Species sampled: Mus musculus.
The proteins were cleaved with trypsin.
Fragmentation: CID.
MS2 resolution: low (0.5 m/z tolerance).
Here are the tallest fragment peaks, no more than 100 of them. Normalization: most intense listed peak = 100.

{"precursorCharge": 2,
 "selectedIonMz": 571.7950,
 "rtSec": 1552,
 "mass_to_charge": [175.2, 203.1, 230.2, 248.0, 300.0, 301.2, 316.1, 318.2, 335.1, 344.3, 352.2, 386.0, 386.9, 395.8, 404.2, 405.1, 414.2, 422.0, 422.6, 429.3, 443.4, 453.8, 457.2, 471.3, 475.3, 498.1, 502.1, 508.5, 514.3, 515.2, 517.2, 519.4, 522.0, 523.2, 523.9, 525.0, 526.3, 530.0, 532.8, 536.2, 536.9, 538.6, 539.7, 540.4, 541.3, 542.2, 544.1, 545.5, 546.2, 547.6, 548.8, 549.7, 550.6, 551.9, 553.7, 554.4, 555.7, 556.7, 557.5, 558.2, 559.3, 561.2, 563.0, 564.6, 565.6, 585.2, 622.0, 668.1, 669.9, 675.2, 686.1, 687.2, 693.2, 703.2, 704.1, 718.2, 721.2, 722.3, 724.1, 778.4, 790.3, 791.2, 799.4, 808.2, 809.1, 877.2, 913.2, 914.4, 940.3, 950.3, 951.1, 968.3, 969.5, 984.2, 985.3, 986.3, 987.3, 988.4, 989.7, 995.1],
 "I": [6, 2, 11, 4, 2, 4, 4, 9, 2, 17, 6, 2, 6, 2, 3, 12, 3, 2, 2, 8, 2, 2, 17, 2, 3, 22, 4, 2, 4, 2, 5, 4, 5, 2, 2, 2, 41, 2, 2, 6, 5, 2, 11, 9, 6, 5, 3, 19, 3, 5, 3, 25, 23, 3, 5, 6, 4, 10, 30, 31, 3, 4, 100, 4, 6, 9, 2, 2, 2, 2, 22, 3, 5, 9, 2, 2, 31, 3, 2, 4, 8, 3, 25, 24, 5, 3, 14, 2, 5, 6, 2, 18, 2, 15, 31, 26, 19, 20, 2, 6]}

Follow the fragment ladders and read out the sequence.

The precursor ion at m/z 571.7950 carries charge 2+, so its neutral mass is 1141.575 Da.

From the C-terminus, the y series, with water plus one proton (19.018) as its origin:
y1 175.2: +156.2 = R
y2 335.1: +159.9 = C(+57.02)
y3 422.0: +86.9 = S
y4 585.2: +163.2 = Y
y5 686.1: +100.9 = T
y6 799.4: +113.3 = L/I
Gap between the last y ion and the whole peptide (MH+): 343.2 = N with the terminal +229.16

The b series goes from the N-terminus, and its starting value is a proton (1.007):
b1 344.3: +343.3 = N with the terminal +229.16
b2 457.2: +112.9 = L/I
b3 558.2: +101.0 = T
b4 721.2: +163.0 = Y
b5 808.2: +87.0 = S
b6 968.3: +160.1 = C(+57.02)
Remainder from the last b ion to MH+ minus water: 156.3 = R

matched_peptide = (tmt)-NLTYSC(cam)R; calculated_mass = 1141.575 Da. The ladders do not distinguish L from I.

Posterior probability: 0.99
Peak annotations:
y1 175.2
a1 316.1
y2 335.1
b1 344.3
y3-NH3 405.1
y3 422.0
a2 429.3
b2 457.2
b3 558.2
b3 isotope 559.3
precursor-H2O++ 563.0
y4 585.2
y5-H2O 668.1
y5 686.1
y5 isotope 687.2
b4-H2O 703.2
b4 721.2
b4 isotope 722.3
b5-H2O 790.3
y6 799.4
b5 808.2
b5 isotope 809.1
b6-H2O 950.3
b6-H2O isotope 951.1
b6 968.3